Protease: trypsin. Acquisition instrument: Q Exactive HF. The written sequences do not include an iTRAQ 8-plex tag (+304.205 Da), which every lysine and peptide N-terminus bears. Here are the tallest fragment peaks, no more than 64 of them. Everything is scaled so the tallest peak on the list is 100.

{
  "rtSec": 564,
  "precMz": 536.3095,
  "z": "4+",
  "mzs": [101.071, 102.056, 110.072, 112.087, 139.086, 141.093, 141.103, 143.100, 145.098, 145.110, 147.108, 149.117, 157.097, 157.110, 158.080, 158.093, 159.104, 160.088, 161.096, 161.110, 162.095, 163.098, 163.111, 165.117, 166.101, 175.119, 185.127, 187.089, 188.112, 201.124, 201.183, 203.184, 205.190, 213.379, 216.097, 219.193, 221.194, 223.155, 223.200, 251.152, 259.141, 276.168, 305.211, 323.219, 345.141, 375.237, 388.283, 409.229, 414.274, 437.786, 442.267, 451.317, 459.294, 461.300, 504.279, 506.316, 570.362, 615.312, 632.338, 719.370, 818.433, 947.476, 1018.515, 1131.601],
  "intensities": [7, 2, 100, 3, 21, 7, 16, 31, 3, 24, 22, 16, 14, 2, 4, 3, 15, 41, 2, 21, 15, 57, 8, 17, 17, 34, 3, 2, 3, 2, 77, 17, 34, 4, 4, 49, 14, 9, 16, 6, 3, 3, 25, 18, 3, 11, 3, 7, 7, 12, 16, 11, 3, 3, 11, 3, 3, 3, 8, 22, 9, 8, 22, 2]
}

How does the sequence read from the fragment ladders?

Neutral precursor mass: 2141.209 Da, from m/z 536.3095 at charge 4+.

In the y series, reading runs from the C-terminus and begins at water plus a proton (19.018):
y1 175.119: +156.101 = R
y2 276.168: +101.049 = T
y3 375.237: +99.069 = V
y4 504.279: +129.042 = E
y5 632.338: +128.059 = Q
y6 719.370: +87.032 = S
y7 818.433: +99.063 = V
y8 947.476: +129.043 = E
y9 1018.515: +71.039 = A
y10 1131.601: +113.086 = L/I
MH+ minus the last y ion: 1010.62 = a gap (residues unknown)

These steps get as far as [gap 1010.62]LAEVSQEVTR, leaving the gaps open. L is written for L/I.

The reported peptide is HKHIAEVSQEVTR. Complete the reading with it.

Gap 1010.62 -> (+304.21)-HK(+304.21)H (1010.624)
Whole peptide: calculated 2141.217 Da, measured 2141.209.

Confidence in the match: confident, 99%
Peak labels:
- 110.072: H immonium
- 175.119: y1
- 305.211: tag ion
- 719.370: y6
- 1018.515: y9
- 442.267: b1
- 437.786: b2++
- 375.237: y3
- 504.279: y4
- 818.433: y7
- 947.476: y8
- 632.338: y5
- 414.274: a1
- 101.071: Q immonium
- 158.093: y1-NH3
- 506.316: b3++
- 615.312: y5-NH3
- 345.141: internal SQE
- 112.087: R-NH3 immonium
- 259.141: y2-NH3
- 276.168: y2
- 1131.601: y10
- 157.110: y1-H2O
- 102.056: E immonium